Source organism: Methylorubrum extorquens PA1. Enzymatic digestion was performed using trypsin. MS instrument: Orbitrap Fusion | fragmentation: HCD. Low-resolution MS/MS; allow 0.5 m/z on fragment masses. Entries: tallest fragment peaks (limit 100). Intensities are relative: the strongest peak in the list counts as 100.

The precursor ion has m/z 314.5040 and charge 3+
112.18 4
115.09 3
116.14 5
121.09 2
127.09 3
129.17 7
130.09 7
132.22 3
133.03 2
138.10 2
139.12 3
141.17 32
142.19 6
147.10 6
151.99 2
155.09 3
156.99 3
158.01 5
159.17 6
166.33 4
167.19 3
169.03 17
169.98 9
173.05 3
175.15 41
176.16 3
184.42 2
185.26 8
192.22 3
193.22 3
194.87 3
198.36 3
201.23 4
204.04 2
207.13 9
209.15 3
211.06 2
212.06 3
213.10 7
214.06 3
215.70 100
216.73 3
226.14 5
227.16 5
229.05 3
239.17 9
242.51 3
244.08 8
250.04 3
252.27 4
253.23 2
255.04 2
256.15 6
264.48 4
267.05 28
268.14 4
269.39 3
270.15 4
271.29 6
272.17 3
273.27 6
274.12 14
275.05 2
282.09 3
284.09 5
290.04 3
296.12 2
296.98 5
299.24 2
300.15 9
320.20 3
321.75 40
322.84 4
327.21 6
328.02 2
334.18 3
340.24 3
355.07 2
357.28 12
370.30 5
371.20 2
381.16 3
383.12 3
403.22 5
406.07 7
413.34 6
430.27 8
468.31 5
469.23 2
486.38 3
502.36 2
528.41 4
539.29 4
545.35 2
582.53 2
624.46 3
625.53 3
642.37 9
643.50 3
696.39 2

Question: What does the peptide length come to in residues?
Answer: Peptide length = 8 residues.

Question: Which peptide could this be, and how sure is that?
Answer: MPAPDVRR
Confidence in the match: 0.99

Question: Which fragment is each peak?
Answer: {"y1": 175.15, "y3": 430.27, "y3 2+": 215.70, "y4": 545.35, "y5": 642.37, "y5 2+": 321.75, "y6 2+": 357.28, "b2": 229.05, "b3": 300.15, "y5 13C": 643.50}

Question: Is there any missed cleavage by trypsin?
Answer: Cleavage was missed after R7, for a total of 1.

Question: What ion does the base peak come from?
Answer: Peak m/z 215.70 -> y3 2+: the last 3 residues (VRR), charge 2+.

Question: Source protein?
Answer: TIGR01459 family HAD-type hydrolase (KEC54_08670, A0AAX3WJP2), residues 222 to 229; number of other genes with the same peptide: 1.

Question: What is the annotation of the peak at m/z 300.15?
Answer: The peak at m/z 300.15 is assigned to b3, which represents the first 3 residues (MPA), charge 1+.